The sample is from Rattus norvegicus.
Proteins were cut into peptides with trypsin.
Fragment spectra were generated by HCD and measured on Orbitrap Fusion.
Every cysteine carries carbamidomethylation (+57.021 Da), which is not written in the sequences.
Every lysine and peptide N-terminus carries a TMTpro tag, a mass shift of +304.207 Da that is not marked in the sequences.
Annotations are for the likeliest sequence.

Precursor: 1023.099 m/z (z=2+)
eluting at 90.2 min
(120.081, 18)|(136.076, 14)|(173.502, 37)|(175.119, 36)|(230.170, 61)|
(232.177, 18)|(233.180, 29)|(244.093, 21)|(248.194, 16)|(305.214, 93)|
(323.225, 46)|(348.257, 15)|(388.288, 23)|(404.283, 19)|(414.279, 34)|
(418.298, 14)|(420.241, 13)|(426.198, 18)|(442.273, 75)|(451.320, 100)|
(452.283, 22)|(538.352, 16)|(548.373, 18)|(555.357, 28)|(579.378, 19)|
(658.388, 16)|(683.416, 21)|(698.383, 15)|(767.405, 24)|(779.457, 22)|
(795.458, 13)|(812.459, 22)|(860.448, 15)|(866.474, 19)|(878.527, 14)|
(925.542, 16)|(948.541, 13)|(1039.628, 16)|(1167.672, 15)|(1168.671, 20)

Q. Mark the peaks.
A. 305.214 intact tag, 414.279 a1, 442.273 b1, 451.320 y1, 555.357 b2, 579.378 y2, 683.416 b3, 779.457 y4, 812.459 b4, 878.527 y5, 925.542 b5, 1167.672 b7, 1168.671 b7 M+1

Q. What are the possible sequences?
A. {"HLQELLEVAEQK": 0.99}